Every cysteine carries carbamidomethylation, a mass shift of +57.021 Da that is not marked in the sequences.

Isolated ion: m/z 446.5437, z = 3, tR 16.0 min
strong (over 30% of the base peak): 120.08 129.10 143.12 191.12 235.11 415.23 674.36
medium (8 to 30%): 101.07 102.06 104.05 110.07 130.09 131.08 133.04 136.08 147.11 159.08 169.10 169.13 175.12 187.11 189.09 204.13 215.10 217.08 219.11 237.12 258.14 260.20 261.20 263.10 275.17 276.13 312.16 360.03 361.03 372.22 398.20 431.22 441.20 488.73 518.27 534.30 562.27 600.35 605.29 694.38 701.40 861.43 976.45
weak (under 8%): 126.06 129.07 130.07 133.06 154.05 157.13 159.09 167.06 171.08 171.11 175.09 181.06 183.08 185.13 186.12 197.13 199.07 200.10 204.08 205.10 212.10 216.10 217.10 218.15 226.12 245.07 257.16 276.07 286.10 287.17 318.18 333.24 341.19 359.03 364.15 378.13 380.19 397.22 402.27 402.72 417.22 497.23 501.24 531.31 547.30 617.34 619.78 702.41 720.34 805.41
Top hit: VDFDCTGKPNGK (99%)
Mods: only the fixed ones | Theoretical neutral mass: 1336.6082 Da | Precursor mass error: +0.8 ppm | Intensity explained: 34% | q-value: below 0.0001
Ion assignments: 120.08: Imm-F | 129.10: y1-H2O | 130.09: y1-NH3 | 133.04: Imm-C(cam) | 147.11: y1 | 186.12: y2-H2O | 187.11: a2 | 204.13: y2 | 215.10: b2 | 287.17: int(TGK) | 318.18: y3 | 378.13: int(DFD) | 397.22: y4-H2O | 398.20: y4-NH3 | 415.23: y4 | 431.22: y8^2+ | 488.73: y9^2+ | 562.27: y10^2+ | 600.35: y6 | 619.78: y11^2+ | 701.40: y7 | 861.43: y8 | 976.45: y9

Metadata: Digested with trypsin. Dissociation method: HCD.